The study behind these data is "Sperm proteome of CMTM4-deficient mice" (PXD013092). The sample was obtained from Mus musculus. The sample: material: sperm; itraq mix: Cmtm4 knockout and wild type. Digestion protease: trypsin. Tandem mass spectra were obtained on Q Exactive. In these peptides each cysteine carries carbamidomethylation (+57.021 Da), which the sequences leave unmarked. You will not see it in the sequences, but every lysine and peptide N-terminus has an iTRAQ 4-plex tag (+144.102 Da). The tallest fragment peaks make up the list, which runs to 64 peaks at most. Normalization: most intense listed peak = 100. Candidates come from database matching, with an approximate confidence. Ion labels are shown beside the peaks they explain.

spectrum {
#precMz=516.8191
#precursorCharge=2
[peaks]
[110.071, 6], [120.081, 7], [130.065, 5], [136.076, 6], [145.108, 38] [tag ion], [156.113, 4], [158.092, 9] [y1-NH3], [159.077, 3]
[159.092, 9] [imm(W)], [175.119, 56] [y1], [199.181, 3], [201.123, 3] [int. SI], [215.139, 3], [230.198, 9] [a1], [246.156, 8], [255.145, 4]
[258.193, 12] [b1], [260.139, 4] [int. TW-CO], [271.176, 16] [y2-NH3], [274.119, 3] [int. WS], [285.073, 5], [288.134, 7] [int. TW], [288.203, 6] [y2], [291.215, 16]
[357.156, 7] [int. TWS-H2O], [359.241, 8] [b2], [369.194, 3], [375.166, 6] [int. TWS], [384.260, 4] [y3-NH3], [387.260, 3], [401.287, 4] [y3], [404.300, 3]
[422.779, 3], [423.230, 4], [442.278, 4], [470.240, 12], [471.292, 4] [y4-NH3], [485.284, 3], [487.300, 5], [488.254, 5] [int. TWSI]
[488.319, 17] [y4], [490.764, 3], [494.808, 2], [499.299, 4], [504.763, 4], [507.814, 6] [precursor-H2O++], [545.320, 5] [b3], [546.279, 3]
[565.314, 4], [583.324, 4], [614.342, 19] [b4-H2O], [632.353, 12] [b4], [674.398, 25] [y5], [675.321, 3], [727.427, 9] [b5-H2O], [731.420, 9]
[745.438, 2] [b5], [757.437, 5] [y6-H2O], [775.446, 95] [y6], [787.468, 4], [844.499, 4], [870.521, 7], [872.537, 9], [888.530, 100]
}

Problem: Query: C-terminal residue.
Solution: R, that is, arginine.

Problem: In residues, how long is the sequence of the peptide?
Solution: Peptide length = 7 residues.

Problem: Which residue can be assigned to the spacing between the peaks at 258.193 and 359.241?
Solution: Subtraction gives 101.048, which matches the residue mass of threonine (T) (101.048).

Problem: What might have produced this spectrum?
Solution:
  ITWSIIR	0.99